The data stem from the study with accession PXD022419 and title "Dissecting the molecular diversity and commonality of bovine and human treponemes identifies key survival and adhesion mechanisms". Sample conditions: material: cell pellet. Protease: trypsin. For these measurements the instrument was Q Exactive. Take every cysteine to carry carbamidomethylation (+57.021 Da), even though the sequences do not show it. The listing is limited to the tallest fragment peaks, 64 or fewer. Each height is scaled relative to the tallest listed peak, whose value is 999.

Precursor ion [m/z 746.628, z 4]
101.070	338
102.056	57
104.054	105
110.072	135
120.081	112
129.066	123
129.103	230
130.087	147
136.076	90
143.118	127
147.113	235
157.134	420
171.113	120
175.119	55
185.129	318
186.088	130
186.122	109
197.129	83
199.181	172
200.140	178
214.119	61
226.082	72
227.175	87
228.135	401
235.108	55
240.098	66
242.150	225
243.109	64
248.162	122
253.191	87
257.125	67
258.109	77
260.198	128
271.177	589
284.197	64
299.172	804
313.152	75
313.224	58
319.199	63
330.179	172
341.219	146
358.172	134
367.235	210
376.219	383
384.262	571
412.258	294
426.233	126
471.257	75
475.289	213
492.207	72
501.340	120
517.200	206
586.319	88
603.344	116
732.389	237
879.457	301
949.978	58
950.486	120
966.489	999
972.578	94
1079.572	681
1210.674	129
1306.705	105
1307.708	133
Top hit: GSNVLLGAQNMSTDEQGAHTGEVSVLQLK (confidence 0.90)
Modifications: none | Molecular formula: C124H207N37O46S | Share of listed intensity explained: 19% | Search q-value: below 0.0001 | Measured neutral mass: 2982.483 Da
Fragment matches: 101.070 = immonium Q; 102.056 = immonium E; 104.054 = immonium M; 110.072 = immonium H; 129.103 = y1-H2O+; 130.087 = y1-NH3+; 147.113 = y1+; 260.198 = y2+; 330.179 = a4+; 358.172 = b4+; 471.257 = b5+; 501.340 = y4+; 949.978 = y18++; 950.486 = y18++ isotope; 972.578 = y9+; 1210.674 = y11+
Another precursor seems to contribute: LAGGIISFEQVGATK [z=2] - 185.129 = b2+; 242.150 = b3+; 248.162 = y2+; 299.172 = b4+; 319.199 = y3+; 376.219 = y4+; 412.258 = b5+; 475.289 = y5+; 603.344 = y6+; 732.389 = y7+; 879.457 = y8+; 966.489 = y9+; 1079.572 = y10+; 1306.705 = y13+